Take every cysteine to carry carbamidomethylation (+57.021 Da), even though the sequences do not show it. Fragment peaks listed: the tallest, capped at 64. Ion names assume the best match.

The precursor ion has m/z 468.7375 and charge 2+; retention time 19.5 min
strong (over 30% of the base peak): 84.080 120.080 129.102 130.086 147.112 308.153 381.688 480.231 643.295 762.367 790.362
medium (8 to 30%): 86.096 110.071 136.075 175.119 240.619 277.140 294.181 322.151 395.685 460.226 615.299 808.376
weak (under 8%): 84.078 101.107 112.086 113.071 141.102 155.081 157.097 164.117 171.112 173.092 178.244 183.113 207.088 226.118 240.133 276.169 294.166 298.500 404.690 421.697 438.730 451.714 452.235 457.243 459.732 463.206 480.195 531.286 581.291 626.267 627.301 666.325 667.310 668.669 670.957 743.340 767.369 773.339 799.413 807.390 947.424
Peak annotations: y1 (147.112), y2 (294.181), y3 (457.243), y6 (799.413), b2 (294.166), b4 (480.231), b4++ (240.619), b5 (643.295), b5++ (322.151), b6 (790.362), b6++ (395.685), y1-H2O (129.102), y1-NH3 (130.086), y2-H2O (276.169), b2-NH3 (277.140), b4-NH3 (463.206), b5-NH3 (626.267), b6-NH3 (773.339), a4 (452.235), a5 (615.299), a6 (762.367), prec-H2O++ (459.732), prec-NH3++ (460.226), Imm-K-NH3 (84.080), Imm-K (101.107), Imm-H (110.071), Imm-R-NH3 (112.086), Imm-F (120.080), Imm-Y (136.075)
Suggested sequence: HRGEYFK [98%]
Formula: C43H61N13O11
Explained intensity: 76%
Bond coverage: 5 of 6

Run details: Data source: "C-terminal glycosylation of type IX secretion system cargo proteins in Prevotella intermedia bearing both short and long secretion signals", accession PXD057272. Source organism: Prevotella intermedia ATCC 25611 = DSM 20706. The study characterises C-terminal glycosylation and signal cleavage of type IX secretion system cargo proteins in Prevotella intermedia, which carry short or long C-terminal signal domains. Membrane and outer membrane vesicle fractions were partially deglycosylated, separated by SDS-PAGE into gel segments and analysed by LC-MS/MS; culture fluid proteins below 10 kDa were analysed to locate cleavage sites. Sample conditions: strain: ATCC 25611; medium: brain-heart infusion and tryptic soy broth with hemin, vitamin K and cysteine; time: 24 h growth. enzyme=trypsin. The mass spectrometer used for acquisition was Orbitrap Fusion Lumos.